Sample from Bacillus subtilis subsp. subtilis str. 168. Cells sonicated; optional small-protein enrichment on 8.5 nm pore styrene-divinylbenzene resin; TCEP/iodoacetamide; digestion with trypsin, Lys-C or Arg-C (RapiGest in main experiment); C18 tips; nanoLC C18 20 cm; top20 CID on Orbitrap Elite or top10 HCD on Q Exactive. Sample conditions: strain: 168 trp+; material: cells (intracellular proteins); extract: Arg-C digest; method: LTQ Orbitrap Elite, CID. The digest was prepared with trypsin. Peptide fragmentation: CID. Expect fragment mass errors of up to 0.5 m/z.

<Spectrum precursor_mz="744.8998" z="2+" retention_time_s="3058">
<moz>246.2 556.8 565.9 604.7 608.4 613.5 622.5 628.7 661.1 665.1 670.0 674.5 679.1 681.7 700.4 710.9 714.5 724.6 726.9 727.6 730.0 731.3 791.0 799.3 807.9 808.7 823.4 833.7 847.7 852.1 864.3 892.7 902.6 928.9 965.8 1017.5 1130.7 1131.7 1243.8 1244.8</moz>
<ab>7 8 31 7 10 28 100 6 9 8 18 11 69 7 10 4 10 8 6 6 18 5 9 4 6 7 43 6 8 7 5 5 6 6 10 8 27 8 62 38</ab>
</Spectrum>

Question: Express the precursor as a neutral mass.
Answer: Neutral mass = 2 × (m/z − 1.00728) = 1487.785 Da.

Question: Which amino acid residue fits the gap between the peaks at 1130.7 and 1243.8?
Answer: The step is 113.1; leucine or isoleucine (L/I) has residue mass 113.1 and matches it.

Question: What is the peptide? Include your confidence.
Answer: AMLRDLTTDLIIN, 0.99

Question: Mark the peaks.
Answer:
246.2 y2
700.4 b6
1130.7 b10
565.9 b10^2+
1243.8 b11
622.5 b11^2+
679.1 b12^2+
613.5 b11-H2O^2+
670.0 b12-H2O^2+
1131.7 b10 isotope
1244.8 b11 isotope

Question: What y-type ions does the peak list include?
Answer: y2.

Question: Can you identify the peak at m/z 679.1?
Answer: The ion b12^2+ accounts for m/z 679.1: the first 12 residues (AMLRDLTTDLII), charge 2+.

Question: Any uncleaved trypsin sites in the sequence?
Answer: Cleavage did not occur after R4; the total is 1.

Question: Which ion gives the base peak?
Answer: The peak at m/z 622.5 is b11^2+: the first 11 residues (AMLRDLTTDLI), charge 2+.